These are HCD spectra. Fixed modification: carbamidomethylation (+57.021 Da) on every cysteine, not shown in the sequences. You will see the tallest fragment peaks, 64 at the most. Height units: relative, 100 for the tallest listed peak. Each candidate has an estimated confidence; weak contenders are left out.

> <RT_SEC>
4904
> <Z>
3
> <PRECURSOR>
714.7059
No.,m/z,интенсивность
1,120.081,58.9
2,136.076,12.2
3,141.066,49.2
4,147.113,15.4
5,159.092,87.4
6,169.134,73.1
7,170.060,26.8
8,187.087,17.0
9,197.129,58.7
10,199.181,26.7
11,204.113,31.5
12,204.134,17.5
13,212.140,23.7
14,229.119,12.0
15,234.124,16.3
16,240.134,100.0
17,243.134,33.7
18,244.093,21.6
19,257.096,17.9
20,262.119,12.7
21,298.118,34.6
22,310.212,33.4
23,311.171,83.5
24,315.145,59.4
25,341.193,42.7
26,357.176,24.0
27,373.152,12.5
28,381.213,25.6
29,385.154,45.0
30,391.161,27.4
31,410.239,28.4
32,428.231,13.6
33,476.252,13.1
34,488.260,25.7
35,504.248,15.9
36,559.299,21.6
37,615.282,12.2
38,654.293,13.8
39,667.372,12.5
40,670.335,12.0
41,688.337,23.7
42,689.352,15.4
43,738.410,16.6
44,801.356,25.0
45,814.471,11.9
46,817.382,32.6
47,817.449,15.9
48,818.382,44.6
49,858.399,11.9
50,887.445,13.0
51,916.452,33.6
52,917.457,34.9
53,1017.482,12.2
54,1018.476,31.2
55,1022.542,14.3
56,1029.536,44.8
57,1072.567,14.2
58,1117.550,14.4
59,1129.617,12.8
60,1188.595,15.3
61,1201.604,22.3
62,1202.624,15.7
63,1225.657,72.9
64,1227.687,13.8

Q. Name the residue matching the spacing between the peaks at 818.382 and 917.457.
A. Observed 99.075, residue mass 99.068, matched to valine (V).

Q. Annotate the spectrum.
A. 120.081 immonium F, 147.113 y1, 159.092 immonium W, 204.134 y2, 298.118 b2-NH3, 310.212 internal PVL, 315.145 b2, 341.193 y3, 357.176 internal IEN, 373.152 internal ENF-H2O, 391.161 internal ENF, 428.231 b3, 488.260 y4, 504.248 internal IENF, 559.299 y5, 654.293 b5-NH3, 670.335 y6-H2O, 688.337 y6, 801.356 b6-NH3, 817.382 y7, 818.382 b6, 916.452 y8, 917.457 b7, 1029.536 y9, 1225.657 y11

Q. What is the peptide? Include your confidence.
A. WQIENFVPVLVEEAFHGK - 0.99

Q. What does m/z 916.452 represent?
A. The peak at m/z 916.452 comes from y8, that is, the last 8 residues (VEEAFHGK), charge 1+.

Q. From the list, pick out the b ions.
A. b2, b3, b6 and b7.

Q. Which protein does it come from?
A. Protein flightless-1 homolog (FLII, Q13045), residues 504 to 521.

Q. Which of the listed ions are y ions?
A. y1, y2, y3, y4, y5, y6, y7, y8, y9 and y11.